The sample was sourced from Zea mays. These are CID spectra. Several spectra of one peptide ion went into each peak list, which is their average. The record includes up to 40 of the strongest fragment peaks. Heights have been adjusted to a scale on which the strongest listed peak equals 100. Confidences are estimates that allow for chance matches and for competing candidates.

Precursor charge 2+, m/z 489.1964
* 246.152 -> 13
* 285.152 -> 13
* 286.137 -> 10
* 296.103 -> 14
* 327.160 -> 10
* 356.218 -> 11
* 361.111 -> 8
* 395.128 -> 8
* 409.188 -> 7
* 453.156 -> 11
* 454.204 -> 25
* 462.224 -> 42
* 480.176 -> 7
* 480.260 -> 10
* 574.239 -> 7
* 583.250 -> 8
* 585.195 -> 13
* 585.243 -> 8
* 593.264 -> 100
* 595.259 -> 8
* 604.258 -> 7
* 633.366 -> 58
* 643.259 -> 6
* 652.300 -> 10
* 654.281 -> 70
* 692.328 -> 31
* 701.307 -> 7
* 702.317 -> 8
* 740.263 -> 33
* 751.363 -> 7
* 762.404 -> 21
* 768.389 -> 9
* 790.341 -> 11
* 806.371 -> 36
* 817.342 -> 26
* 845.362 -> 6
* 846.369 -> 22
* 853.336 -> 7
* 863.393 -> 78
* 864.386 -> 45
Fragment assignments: 454.204 y3 | 583.250 y4 | 654.281 y5 | 817.342 y6 | 395.128 b3 | 296.103 a2 | 480.176 p-H2O 2+
Peptide: C[+57.0215]YAEC[+57.0215]FK
Confidence in the match: 99%
Molecular formula: C42H60N10O13S2
Calculated monoisotopic mass: 976.3783 Da
Matched intensity: 19%
Cleavages seen: 4 of 6